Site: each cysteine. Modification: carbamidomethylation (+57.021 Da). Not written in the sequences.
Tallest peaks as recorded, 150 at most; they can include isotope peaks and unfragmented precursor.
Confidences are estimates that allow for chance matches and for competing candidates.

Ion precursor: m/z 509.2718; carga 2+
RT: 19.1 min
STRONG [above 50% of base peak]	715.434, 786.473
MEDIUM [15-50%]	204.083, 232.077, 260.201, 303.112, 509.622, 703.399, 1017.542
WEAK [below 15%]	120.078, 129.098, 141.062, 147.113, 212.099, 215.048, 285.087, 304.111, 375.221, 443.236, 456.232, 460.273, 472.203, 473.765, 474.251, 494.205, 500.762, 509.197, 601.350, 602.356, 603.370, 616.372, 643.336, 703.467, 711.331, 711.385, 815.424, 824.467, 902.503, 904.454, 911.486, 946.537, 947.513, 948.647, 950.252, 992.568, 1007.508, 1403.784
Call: ACALNIDLK
Reliability: 99%
Molecular formula: C43H76N12O14S | Precursor mass error: -3.4 ppm | Share of listed intensity explained: 59% | Bonds covered: 6 of 8 | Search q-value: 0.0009
Marked peaks:
147.113: y1
204.083: a2
232.077: b2
260.201: y2
303.112: b3
375.221: y3
500.762: prec-NH3^2+
602.356: y5
643.336: b6
715.434: y6
786.473: y7
1017.542: prec

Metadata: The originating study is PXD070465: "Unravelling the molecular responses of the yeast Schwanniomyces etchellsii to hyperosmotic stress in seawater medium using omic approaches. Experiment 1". Conditions of this sample: organism: Schwanniomyces etchellsii; strain: CECT 11406; material: yeast cells. The digest was prepared with trypsin. The spectra were recorded on TripleTOF 6600+.